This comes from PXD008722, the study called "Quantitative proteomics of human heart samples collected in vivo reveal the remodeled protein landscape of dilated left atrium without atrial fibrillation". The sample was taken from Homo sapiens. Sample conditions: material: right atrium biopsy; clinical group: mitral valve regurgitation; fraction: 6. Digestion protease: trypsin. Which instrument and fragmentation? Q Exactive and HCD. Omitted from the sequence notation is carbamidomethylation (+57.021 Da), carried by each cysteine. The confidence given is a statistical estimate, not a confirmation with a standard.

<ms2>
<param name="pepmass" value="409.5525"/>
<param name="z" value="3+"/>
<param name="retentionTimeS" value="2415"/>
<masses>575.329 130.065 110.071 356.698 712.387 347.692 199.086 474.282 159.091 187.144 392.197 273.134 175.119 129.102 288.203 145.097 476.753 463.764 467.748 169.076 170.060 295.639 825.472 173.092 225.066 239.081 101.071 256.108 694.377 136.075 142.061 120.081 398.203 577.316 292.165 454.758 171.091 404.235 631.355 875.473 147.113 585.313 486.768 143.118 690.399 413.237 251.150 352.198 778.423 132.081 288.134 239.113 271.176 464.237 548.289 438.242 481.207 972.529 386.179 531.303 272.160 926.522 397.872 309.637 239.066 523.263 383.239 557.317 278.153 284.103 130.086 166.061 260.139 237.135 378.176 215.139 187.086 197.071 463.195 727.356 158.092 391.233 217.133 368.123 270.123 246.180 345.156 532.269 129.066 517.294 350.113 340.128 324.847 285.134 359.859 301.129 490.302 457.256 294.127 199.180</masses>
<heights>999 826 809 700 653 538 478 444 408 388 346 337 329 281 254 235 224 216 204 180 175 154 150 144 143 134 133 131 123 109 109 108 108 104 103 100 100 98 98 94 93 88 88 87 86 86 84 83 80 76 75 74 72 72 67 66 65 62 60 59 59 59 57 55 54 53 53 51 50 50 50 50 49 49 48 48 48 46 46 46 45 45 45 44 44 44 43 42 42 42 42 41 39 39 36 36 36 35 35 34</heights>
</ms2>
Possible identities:
1. NWTIHTWIR (prob. 99%)
Modifications: none | Elemental formula: C58H83N17O13 | Mass error: +0.0 ppm | Explained intensity: 51% | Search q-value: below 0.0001 | Organism: Homo sapiens | Measured neutral mass: 1225.636 Da | Residues the ladder does not order: N1-W2
Annotated peaks: 575.33 is y4; 110.07 is immonium H; 356.70 is y5²⁺; 712.39 is y5; 347.69 is y5-H2O²⁺; 474.28 is y3; 159.09 is immonium W; 187.14 is int TI-CO; 273.13 is a2; 175.12 is y1; 288.20 is y2; 463.76 is y7²⁺; 825.47 is y6; 694.38 is y5-H2O; 454.76 is y7-H2O²⁺; 404.24 is y6-H2O²⁺; 413.24 is y6²⁺; 251.15 is int IH; 352.20 is int TIH; 288.13 is int WT; 239.11 is int HT; 271.18 is y2-NH3; 548.29 is y8-NH3²⁺; 926.52 is y7; 557.32 is y4-H2O; 284.10 is b2-NH3; 260.14 is int WT-CO; 215.14 is int TI; 158.09 is y1-NH3; 270.12 is int WT-H2O; 301.13 is b2; 457.26 is y3-NH3